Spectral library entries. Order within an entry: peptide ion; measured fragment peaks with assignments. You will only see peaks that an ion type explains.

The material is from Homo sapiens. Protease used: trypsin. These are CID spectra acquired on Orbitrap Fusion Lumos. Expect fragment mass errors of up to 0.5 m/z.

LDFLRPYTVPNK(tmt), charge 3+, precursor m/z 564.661
1105.69: 17 <b9>,
1006.64: 2 <b8>,
645.47: 1 <b5>,
588.41: 27 <y3 M+1>,
587.42: 58 <y3>,
553.74: 78 <b9++>,
544.76: 36 <b9-H2O++ or b9-NH3++>,
524.57: 4 <y7++>,
504.11: 4 <b8++>,
491.37: 5 <y2 M+1>,
490.39: 13 <y2>,
489.37: 2 <b4>,
473.32: 3 <y2-NH3>,
343.91: 5 <y4++>,
294.41: 100 <y3++>
Posterior probability: 99%

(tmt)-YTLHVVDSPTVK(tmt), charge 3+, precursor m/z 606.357
1144.68: 3 <b8>,
1057.69: 10 <b7>,
974.69: 18 <y7>,
875.59: 29 <y6>,
843.61: 6 <b5>,
760.55: 28 <y5>,
745.53: 7 <b4 M+1>,
744.47: 13 <b4>,
721.82: 10 <b11++>,
713.03: 18 <y11++>,
673.54: 58 <y4>,
672.30: 9 <b10++>,
600.71: 32 <parent-H2O+++>,
576.46: 15 <y3>,
573.18: 100 <b8++>,
529.28: 47 <b7++>,
494.40: 6 <b2>,
475.39: 15 <y2>,
472.06: 56 <b6++>,
422.54: 96 <b5++>,
376.28: 33 <y1>,
372.95: 83 <b4++>,
359.34: 3 <y1-NH3>,
337.41: 21 <y4++>
Posterior probability: 99%

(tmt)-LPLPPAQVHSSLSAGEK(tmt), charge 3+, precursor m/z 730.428
1144.63: 12 <y9>,
1045.70: 40 <b8>,
1008.67: 30 <y8 M+1>,
1007.59: 46 <y8>,
947.66: 14 <b7 M+1>,
946.58: 20 <b7>,
921.52: 27 <y7 M+1>,
920.63: 38 <y7>,
907.44: 11 <b16++>,
833.61: 14 <y6>,
819.44: 63 <y14++>,
720.43: 45 <y5>,
679.18: 25 <b11++>,
635.70: 66 <b10++>,
634.39: 11 <y4 M+1>,
633.41: 30 <y4>,
573.07: 39 <y9++>,
563.54: 27 <y3 M+1>,
562.38: 61 <y3>,
554.44: 16 <b3 M+1>,
553.41: 43 <b3>,
523.39: 15 <b8++>,
505.40: 12 <y2>,
377.29: 18 <y1 M+1>,
376.27: 100 <y1>,
343.24: 31 <b1>,
315.27: 9 <a1>
Posterior probability: 99%

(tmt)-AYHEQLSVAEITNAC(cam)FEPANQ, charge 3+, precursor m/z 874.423
1264.57: 3 <y11>,
1238.25: 13 <b20++>,
1181.14: 9 <b19++>,
1152.64: 2 <y10 M+1>,
1151.55: 13 <y10>,
1097.20: 100 <b17++>,
1050.49: 6 <y9>,
1032.70: 20 <b16++>,
959.06: 10 <b15++>,
937.55: 2 <y8 M+1>,
936.55: 7 <y8>,
865.55: 6 <y7>,
843.56: 14 <b13++>,
786.53: 10 <b12++>,
736.01: 23 <b11++>,
731.44: 2 <b4 M+1>,
730.48: 3 <b4>,
705.38: 2 <y6>,
679.44: 21 <b10++>,
601.43: 2 <b3>,
558.33: 4 <y5>,
429.32: 19 <y4>,
412.25: 3 <y4-NH3>
Posterior probability: 99%